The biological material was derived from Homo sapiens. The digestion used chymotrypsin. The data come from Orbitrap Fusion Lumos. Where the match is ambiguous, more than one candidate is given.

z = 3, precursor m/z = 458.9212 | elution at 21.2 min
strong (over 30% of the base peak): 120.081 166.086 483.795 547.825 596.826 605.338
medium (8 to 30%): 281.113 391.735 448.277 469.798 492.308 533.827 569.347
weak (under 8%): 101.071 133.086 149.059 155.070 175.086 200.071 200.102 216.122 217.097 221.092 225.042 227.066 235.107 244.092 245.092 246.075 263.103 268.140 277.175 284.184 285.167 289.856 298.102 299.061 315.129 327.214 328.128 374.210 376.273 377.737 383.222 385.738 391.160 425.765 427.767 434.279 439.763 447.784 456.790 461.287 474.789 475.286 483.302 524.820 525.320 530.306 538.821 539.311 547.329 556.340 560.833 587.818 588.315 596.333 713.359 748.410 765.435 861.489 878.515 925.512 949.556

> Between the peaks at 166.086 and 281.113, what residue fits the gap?
Difference 115.027, in line with aspartate (D) (residue mass 115.027).

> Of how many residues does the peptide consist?
Residue count: 11.

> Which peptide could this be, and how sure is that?
QRLVREIAQDF (secure, 99%)

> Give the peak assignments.
101.071 (a1); 120.081 (F immonium); 166.086 (y1); 200.102 (int. AQ); 244.092 (int. QD); 263.103 (y2-H2O); 268.140 (b2-NH3); 281.113 (y2); 285.167 (b2); 315.129 (int. AQD); 327.214 (b5(2+)); 383.222 (b6-NH3(2+)); 391.160 (y3-H2O); 391.735 (b6(2+)); 439.763 (b7-NH3(2+)); 448.277 (b7(2+)); 474.789 (b8-H2O(2+)); 475.286 (b8-NH3(2+)); 483.795 (b8(2+)); 538.821 (b9-H2O(2+)); 539.311 (b9-NH3(2+)); 547.825 (b9(2+)); 596.333 (b10-H2O(2+)); 596.826 (b10-NH3(2+)); 605.338 (b10(2+)); 765.435 (b6-NH3); 878.515 (b7-NH3); 949.556 (b8-NH3)

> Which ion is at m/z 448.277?
The m/z 448.277 peak is b7(2+), meaning the first 7 residues (QRLVREI), charge 2+.

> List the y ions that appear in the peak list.
y1 and y2.

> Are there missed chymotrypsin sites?
1 left uncut: after L3.